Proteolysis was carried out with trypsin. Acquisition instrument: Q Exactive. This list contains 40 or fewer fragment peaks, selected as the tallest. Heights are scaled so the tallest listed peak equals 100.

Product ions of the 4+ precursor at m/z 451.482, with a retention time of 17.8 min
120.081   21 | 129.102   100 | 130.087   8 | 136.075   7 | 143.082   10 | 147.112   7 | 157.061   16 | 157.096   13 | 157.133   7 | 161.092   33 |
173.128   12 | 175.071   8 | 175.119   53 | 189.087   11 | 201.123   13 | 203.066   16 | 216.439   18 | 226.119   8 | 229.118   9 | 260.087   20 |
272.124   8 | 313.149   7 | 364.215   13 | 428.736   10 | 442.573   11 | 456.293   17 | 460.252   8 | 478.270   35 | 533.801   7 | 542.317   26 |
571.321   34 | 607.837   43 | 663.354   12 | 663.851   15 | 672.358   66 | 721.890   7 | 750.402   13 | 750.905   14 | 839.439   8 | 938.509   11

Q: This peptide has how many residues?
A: Residue count: 16.

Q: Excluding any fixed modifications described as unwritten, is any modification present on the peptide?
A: No reportable modification.

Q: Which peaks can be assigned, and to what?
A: y1 at 175.119, y5 at 571.321, y6++ at 364.215, y7++ at 428.736, y8++ at 478.270, y9++ at 542.317, y10++ at 607.837, y11++ at 672.358, y12++ at 721.890, y13++ at 750.402, b2 at 189.087, y7-NH3 at 839.439, y8-NH3 at 938.509, y9-NH3++ at 533.801, y11-H2O++ at 663.354, y11-NH3++ at 663.851, a2 at 161.092, int. GV-CO at 129.102, int. GV at 157.096, int. SD-CO at 175.071, int. VE-CO at 201.123, int. SD at 203.066, int. VE at 229.118, int. SDG at 260.087, int. DGV at 272.124, y13++ isotope at 750.905

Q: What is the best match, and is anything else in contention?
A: TSDGVEMKVERPVAER
Confidence: 99%
Alternative assignments: none in contention